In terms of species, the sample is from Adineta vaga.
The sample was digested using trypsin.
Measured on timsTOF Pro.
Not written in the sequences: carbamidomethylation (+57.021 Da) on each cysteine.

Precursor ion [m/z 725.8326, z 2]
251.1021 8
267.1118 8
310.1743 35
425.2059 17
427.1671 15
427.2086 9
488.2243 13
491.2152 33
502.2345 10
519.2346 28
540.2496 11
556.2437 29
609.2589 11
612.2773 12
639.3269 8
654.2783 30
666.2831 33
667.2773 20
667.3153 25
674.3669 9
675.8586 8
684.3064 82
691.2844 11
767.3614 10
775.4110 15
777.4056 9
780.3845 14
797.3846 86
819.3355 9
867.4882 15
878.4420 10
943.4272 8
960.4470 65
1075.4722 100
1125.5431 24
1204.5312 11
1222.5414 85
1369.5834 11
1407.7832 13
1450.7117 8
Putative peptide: DIFDYLQMDYK (99%)
PTMs: none
Elemental formula: C67H95N13O21S
Error: +1.4 ppm
Explained intensity: 67%
Measured neutral mass: 1449.651 Da
Order taken from the database: D1-I2, Y10-K11
Labelled peaks:
251.1021 8 ?
267.1118 8 ?
310.1743 35 y2
425.2059 17 y3
427.1671 15 ?
427.2086 9 ?
488.2243 13 ?
491.2152 33 b4
502.2345 10 ?
519.2346 28 ?
540.2496 11 ?
556.2437 29 y4
609.2589 11 ?
612.2773 12 ?
639.3269 8 ?
654.2783 30 b5
666.2831 33 y5-H2O
667.2773 20 y5-NH3
667.3153 25 ?
674.3669 9 ?
675.8586 8 ?
684.3064 82 y5
691.2844 11 ?
767.3614 10 b6
775.4110 15 ?
777.4056 9 ?
780.3845 14 ?
797.3846 86 y6
819.3355 9 ?
867.4882 15 ?
878.4420 10 ?
943.4272 8 y7-NH3
960.4470 65 y7
1075.4722 100 y8
1125.5431 24 ?
1204.5312 11 y9-H2O
1222.5414 85 y9
1369.5834 11 ?
1407.7832 13 ?
1450.7117 8 ?